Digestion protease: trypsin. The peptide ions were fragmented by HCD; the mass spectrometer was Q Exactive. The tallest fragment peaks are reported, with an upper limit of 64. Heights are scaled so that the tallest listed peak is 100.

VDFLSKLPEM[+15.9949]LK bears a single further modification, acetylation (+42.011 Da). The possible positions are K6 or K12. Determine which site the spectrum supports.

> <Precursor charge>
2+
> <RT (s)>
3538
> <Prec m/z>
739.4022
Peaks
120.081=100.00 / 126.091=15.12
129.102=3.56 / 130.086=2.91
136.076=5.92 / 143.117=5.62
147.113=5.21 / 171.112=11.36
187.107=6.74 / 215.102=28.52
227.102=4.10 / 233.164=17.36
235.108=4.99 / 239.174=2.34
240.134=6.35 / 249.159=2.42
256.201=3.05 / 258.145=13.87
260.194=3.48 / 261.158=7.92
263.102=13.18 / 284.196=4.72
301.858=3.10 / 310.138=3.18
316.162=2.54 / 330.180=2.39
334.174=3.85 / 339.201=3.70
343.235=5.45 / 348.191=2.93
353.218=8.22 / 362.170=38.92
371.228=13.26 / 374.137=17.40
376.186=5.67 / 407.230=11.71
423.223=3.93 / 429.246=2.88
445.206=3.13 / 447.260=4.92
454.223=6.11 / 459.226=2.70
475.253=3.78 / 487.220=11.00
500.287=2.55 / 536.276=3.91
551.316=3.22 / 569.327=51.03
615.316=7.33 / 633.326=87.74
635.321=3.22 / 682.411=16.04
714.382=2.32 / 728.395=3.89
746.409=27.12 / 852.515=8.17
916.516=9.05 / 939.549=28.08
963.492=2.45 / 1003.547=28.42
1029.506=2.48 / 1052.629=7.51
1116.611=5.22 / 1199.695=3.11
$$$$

The modification is located at K6, i.e. VDFLSK[+42.0106]LPEM[+15.9949]LK. Take y3 at 407.230, y5 at 633.326 and y6 at 746.409: this evidence fits K6 and not K12.

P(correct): 90%
Assigned peaks: 120.081: imm. F, 633.326: y5, 569.327: y5-CH4SO, 362.170: b3, 215.102: b2, 1003.547: y8, 939.549: y8-CH4SO, 746.409: y6, 374.137: int. PEM[+15.9949], 233.164: int. FL-CO, 682.411: y6-CH4SO, 126.091: imm. K(ac)-NH3, 258.145: int. SK[+42.0106], 371.228: int. LSK[+42.0106], 263.102: int. DF, 407.230: y3, 487.220: int. LPEM[+15.9949], 916.516: y7, 353.218: int. LSK[+42.0106]-H2O, 852.515: y7-CH4SO, 261.158: int. FL, 1052.629: y9-CH4SO, 615.316: y5-H2O, 187.107: a2, 240.134: int. SK[+42.0106]-H2O, 376.186: int. DFL, 143.117: imm. K(ac), 343.235: y3-CH4SO, 147.113: y1, 235.108: int. DF-CO, 447.260: a4, 284.196: int. K[+42.0106]L, 227.102: int. PE, 536.276: y4, 728.395: y6-H2O, 334.174: a3, 475.253: b4, 129.102: y1-H2O, 260.194: y2, 1199.695: y10-CH4SO, 256.201: int. K[+42.0106]L-CO, 348.191: int. FLS, 130.086: y1-NH3, 330.180: int. FLS-H2O, 714.382: b6-H2O